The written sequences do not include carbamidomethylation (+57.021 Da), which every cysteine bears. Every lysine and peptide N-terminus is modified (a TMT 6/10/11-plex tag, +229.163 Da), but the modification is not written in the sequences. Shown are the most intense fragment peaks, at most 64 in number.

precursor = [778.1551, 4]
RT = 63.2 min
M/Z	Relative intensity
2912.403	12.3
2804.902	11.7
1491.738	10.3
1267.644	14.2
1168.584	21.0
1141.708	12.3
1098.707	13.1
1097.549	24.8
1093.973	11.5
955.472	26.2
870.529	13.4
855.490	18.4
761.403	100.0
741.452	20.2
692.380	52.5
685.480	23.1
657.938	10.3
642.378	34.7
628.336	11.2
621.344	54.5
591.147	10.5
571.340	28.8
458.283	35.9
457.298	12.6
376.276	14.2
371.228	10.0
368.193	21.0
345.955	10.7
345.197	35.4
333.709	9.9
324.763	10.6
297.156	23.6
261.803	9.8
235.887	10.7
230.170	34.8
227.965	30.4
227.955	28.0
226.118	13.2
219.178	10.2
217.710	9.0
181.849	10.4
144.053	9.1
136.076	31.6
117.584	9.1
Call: INNAVNLDYTQPQAAVAAAPHGYQPTR
Estimated confidence: 90%
Precursor mass error: -1.0 ppm
Matched intensity: 34%
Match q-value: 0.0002
Source protein: Protein transport protein Sec31A (Sec31, A0A0B4LEZ1)
Residues: 791-817
Protein's organism: Drosophila melanogaster
Stretches of unproven order: I1-N2, L7-A15, P20-R27
Annotated peaks:
- imm Y, 136.076
- cleaved tag, 230.170
- PQA internal, 297.156
- PQAA internal, 368.193
- b2, 457.298
- b3, 571.340
- b4, 642.378
- b5, 741.452
- b6, 855.490
- y8, 955.472
- y10, 1097.549
- y11, 1168.584
- y12, 1267.644

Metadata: The sample was sourced from Drosophila melanogaster. Sample details: material: embryos; time: 18-24 h after egg laying; extract: anti-HA immunoprecipitation; mixed conditions: BRWD3-HA IP and Oregon-R control IP, 3 replicates each. The peptides result from digestion with trypsin. Acquired on Orbitrap Fusion with HCD.